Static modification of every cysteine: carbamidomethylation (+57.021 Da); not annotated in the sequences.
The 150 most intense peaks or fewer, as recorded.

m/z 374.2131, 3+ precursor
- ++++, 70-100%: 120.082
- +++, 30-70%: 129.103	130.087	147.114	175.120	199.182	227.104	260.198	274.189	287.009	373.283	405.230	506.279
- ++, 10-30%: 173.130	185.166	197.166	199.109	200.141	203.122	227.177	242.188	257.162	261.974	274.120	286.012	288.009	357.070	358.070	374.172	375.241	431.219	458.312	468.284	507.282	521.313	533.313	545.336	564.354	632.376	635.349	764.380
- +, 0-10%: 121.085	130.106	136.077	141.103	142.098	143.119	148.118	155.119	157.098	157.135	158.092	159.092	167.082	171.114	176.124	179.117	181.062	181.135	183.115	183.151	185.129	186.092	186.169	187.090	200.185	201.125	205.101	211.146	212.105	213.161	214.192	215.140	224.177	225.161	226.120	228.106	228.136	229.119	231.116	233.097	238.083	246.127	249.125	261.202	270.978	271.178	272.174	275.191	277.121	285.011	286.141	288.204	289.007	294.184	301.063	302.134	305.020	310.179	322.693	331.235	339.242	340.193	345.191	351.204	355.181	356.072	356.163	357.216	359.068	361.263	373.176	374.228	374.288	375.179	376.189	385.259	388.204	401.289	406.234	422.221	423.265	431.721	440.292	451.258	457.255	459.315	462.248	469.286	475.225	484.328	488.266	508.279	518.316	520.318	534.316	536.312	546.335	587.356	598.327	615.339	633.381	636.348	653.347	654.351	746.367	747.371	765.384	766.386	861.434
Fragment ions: immonium F (120.082) | immonium F 13C (121.085) | y1-NH3 (158.092) | y1 (175.120) | y1 13C (176.124) | a2 (214.192) | b2-H2O (224.177) | b2-NH3 (225.161) | b2 (242.188) | y2-NH3 (257.162) | y2 (274.189) | y2 13C (275.191) | b3 (339.242) | internal-PEF-H2O (356.163) | internal-PEF (374.172) | internal-PEF 13C (375.179) | y3-NH3 (388.204) | y3 (405.230) | y3 13C (406.234) | y7-H2O(2+) (431.219) | y7-H2O(2+) 13C (431.721) | a4 (440.292) | b4-NH3 (451.258) | b4 (468.284) | b4 13C (469.286) | internal-PEFT (475.225) | y4-H2O (488.266) | y4 (506.279) | y4 13C (507.282) | b5-NH3 (598.327) | y5 (653.347) | y5 13C (654.351) | y6-H2O (764.380) | y6-H2O 13C (765.384) | y6-H2O 13C2 (766.386) | y7-H2O (861.434)
Sequence: KIPEFTMVR, 99%
Modified residues: none; Monoisotopic mass: 1119.6111 Da; Bonds covered: 7 of 8; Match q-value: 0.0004; Observed mass: 1119.617 Da; Order taken from the database: K1-I2

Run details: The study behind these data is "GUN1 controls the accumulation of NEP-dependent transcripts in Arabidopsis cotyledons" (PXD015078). Sample: Arabidopsis thaliana. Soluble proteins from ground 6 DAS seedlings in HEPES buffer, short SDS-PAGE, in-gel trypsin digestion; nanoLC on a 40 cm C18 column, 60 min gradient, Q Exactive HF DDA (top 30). The sample: strain: Col-0; genotype: wild type; material: seedlings (cotyledons); treatment: lincomycin; time: 6 days after sowing; extract: soluble protein fraction. Proteolytic enzyme: trypsin.